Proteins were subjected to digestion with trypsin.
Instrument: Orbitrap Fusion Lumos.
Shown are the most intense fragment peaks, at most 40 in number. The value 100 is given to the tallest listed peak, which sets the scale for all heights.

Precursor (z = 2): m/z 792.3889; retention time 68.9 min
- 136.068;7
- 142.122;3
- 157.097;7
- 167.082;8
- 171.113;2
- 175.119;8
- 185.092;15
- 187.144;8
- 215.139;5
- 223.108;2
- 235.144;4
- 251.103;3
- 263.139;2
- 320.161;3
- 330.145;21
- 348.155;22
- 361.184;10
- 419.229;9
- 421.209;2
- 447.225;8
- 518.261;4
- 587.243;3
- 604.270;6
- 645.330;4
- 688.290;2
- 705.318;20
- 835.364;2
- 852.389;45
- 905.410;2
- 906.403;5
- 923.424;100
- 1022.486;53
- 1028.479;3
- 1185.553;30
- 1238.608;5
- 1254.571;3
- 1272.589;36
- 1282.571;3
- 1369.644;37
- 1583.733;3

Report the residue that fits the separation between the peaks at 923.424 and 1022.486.
That is a gap of 99.062, so it matches valine (V) (residue mass 99.068).

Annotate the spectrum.
157.10 = internal PS-CO; 167.08 = internal PS-H2O; 171.11 = internal VA; 175.12 = y1; 185.09 = internal PS; 187.14 = a2; 215.14 = b2; 223.11 = internal SY-CO; 235.14 = internal YV-CO; 251.10 = internal SY; 263.14 = internal YV; 320.16 = internal AFT; 330.15 = internal PSY-H2O; 348.16 = internal PSY; 361.18 = y3; 419.23 = internal VAFT; 421.21 = internal SYVA; 447.23 = internal PSYV; 518.26 = internal PSYVA; 587.24 = y5-NH3; 604.27 = y5; 688.29 = y6-NH3; 705.32 = y6; 835.36 = y7-NH3; 852.39 = y7; 905.41 = y8-H2O; 906.40 = y8-NH3; 923.42 = y8; 1022.49 = y9; 1185.55 = y10; 1254.57 = y11-H2O; 1272.59 = y11; 1369.64 = y12

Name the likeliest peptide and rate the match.
ITPSYVAFTNEGER (confidence 0.99)